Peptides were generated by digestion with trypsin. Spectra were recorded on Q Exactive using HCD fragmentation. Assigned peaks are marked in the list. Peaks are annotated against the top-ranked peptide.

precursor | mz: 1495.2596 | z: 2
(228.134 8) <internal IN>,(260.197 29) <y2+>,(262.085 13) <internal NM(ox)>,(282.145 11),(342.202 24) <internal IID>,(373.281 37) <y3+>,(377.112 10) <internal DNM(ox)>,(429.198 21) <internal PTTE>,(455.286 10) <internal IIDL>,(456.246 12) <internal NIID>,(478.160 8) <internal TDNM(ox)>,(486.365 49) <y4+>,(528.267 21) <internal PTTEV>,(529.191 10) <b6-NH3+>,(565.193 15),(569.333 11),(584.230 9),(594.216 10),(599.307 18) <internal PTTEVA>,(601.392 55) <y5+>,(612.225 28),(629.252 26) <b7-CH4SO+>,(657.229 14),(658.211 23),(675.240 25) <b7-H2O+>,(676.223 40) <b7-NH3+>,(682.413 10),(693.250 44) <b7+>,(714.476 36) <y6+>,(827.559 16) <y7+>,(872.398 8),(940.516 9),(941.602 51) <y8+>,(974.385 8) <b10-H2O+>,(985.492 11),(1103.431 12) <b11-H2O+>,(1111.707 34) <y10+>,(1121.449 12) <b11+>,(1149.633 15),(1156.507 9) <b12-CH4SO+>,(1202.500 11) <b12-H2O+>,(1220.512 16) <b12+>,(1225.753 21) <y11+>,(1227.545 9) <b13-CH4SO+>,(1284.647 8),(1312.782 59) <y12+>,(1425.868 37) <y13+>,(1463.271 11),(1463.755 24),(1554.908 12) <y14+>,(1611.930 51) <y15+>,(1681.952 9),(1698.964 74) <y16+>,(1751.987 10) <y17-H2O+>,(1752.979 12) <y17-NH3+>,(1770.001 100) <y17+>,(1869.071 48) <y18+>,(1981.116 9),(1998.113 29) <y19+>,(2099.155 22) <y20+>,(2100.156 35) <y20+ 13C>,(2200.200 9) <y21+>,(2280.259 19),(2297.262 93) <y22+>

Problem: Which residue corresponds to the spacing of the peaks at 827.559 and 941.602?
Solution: A difference of 114.043 is observed; it matches asparagine (N), residue mass 114.043.

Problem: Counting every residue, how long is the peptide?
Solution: Length: 29 residues.

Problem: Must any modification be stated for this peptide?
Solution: Yes, report oxidation on M7.

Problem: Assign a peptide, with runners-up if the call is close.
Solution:
- GASTDNM(ox)PTTEVASGELSNGINIIDLLLK (confidence 0.99)

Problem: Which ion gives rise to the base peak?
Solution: m/z 1770.001 is due to y17+, that is, the last 17 residues (ASGELSNGINIIDLLLK), charge 1+.